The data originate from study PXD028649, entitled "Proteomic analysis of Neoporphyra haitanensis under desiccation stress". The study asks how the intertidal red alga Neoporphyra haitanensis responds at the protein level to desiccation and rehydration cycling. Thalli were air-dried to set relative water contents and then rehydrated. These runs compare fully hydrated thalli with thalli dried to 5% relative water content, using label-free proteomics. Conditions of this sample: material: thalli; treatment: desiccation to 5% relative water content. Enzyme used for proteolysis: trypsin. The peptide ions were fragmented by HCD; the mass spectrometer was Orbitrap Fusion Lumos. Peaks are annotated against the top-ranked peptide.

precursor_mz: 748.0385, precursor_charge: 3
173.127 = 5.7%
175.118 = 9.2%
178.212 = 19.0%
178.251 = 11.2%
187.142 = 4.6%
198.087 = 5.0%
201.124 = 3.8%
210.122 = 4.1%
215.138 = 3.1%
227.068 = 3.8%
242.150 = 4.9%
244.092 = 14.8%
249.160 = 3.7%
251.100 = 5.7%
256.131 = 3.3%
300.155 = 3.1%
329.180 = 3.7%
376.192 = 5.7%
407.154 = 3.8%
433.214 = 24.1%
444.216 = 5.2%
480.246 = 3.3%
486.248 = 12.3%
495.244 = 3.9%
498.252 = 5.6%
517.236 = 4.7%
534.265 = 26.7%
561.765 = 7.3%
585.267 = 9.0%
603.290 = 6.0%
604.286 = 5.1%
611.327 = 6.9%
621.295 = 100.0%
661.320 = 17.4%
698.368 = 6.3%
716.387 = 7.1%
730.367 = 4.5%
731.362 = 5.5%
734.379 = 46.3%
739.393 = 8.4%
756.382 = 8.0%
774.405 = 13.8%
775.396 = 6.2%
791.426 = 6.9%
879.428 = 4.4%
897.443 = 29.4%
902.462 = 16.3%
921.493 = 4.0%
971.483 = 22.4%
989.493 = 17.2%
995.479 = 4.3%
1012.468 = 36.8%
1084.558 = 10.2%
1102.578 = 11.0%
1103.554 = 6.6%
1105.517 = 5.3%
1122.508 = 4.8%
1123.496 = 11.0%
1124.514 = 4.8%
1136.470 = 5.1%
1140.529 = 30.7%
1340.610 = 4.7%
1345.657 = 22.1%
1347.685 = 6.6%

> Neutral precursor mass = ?
Neutral mass: 2241.094 Da; formula: (m/z − 1.00728) × 3.

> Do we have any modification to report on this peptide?
No reportable modification.

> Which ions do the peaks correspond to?
| m/z | ion |
|---|---|
| 173.127 | int SI-CO |
| 175.118 | y1+ |
| 187.142 | int TI-CO |
| 201.124 | int SI |
| 215.138 | int TI |
| 242.150 | int LQ |
| 244.092 | int QD |
| 300.155 | int IGE |
| 329.180 | int LQS |
| 376.192 | y3+ |
| 407.154 | int QDY |
| 433.214 | y4+ |
| 498.252 | int PTIGE |
| 517.236 | y5-NH3+ |
| 534.265 | y5+ |
| 561.765 | y10-H2O++ |
| 603.290 | y6-H2O+ |
| 621.295 | y6+ |
| 661.320 | b6+ |
| 734.379 | y7+ |
| 774.405 | b7+ |
| 879.428 | y8-H2O+ |
| 897.443 | y8+ |
| 902.462 | b8+ |
| 971.483 | b9-H2O+ |
| 989.493 | b9+ |
| 1012.468 | y9+ |
| 1084.558 | b10-H2O+ |
| 1102.578 | b10+ |
| 1122.508 | y10-H2O+ |
| 1123.496 | y10-NH3+ |
| 1140.529 | y10+ |
| 1345.657 | b12+ |

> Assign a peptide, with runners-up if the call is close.
YPTIGELQSIQDYLSTGSNR 99%

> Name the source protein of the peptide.
Allophycocyanin gamma subunit (apcD, M9PRP6), residues 17 to 36.

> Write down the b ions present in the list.
b6, b7, b8, b9, b10 and b12.

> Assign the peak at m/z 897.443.
The ion y8+ gives the peak at m/z 897.443; it corresponds to the last 8 residues (YLSTGSNR), charge 1+.

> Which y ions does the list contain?
y1, y3, y4, y5, y6, y7, y8, y9 and y10.